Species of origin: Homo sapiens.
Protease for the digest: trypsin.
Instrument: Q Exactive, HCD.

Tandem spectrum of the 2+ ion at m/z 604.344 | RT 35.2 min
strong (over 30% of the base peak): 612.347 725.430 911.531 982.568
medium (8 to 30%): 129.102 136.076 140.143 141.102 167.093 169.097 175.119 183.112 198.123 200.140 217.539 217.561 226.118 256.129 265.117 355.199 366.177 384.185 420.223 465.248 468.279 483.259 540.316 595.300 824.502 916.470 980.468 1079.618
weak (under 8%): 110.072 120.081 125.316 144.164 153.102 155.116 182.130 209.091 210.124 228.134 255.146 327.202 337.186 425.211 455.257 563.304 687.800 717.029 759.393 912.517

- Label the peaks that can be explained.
  175.12 is y1; 612.35 is y6; 725.43 is y7; 824.50 is y8; 911.53 is y9; 982.57 is y10; 1079.62 is y11; 540.32 is y11^2; 226.12 is b2; 384.19 is b4; 483.26 is b5; 255.15 is y2-NH3; 366.18 is b4-H2O; 465.25 is b5-H2O; 198.12 is a2; 141.10 is int PA-CO; 169.10 is int PA; 256.13 is int PAS; 355.20 is int PASV; 468.28 is int PASVL

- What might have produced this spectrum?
  (cam)-APASVLPAATPR (85%)

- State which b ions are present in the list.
  b2, b4 and b5.

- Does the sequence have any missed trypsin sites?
  No missed cleavages.

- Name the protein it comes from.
  cAMP-dependent protein kinase type II-alpha regulatory subunit (PRKAR2A, P13861), residues 45 to 56.

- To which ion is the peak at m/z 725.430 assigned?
  For m/z 725.430, the assignment is y7: the last 7 residues (LPAATPR), charge 1+.